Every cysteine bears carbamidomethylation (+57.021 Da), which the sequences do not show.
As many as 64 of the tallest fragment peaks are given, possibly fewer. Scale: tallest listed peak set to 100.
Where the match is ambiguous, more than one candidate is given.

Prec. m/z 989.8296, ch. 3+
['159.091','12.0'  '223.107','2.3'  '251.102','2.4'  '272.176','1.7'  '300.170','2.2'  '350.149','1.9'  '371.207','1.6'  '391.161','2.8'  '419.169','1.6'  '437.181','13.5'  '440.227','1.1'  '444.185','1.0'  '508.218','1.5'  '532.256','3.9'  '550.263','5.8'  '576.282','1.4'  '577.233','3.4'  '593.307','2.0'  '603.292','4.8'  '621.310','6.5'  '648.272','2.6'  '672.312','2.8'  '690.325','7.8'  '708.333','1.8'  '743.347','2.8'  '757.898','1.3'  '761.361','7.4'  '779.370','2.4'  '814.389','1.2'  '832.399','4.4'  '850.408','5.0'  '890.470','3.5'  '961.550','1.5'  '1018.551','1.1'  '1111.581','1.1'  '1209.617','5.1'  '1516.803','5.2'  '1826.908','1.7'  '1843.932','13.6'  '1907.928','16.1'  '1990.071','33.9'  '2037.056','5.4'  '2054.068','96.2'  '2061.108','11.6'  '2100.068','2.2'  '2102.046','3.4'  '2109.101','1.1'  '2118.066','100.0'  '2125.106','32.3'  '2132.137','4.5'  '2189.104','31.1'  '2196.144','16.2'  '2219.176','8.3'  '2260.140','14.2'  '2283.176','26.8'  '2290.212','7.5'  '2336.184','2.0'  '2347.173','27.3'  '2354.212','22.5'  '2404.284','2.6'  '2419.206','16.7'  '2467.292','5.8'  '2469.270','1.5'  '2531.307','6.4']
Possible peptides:
  SYWLASAAPLPM[+15.9949]M[+15.9949]PLSEEAIRPYVSR (good)
Modifications: oxidation on M12 and oxidation on M13
Monoisotopic mass: 2966.4670 Da
Precursor error: -0.0 ppm
Share of listed intensity explained: 74%
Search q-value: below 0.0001
Source protein: Collagen alpha-4(IV) chain (COL4A4, P53420)
Residues: 1540-1565
Protein's organism: Homo sapiens
Measured neutral mass: 2966.467 Da
Fragment annotation:
2118.07	y18+
2054.07	y18-CH4SO+
2125.11	y19-CH4SO+
2189.10	y19+
2283.18	y21-CH4SO+
2354.21	y22-CH4SO+
2196.14	y20-CH4SO+
1907.93	y16+
2260.14	y20+
1843.93	y16-CH4SO+
437.18	b3+
159.09	imm. W
690.33	b6-H2O+
761.36	b7-H2O+
2531.31	y23+
550.26	b4+
2467.29	y23-CH4SO+
1516.80	y13+
1209.62	y22++
850.41	b8+
603.29	b5-H2O+
832.40	b8-H2O+
532.26	b4-H2O+
779.37	b7+
251.10	b2+
223.11	a2+
2100.07	y18-H2O+
300.17	internal WL
350.15	internal YW
708.33	b6+
272.18	internal WL-CO
419.17	b3-H2O+
371.21	internal WLA
961.55	y8+

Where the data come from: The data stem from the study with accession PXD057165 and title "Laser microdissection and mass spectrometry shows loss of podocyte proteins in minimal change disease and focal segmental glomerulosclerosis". Source organism: Homo sapiens. Sample details: material: kidney glomeruli (laser-microdissected, FFPE biopsy); clinical group: membranous nephropathy. Digestion protease: trypsin. Mass spectrometer used: Q Exactive.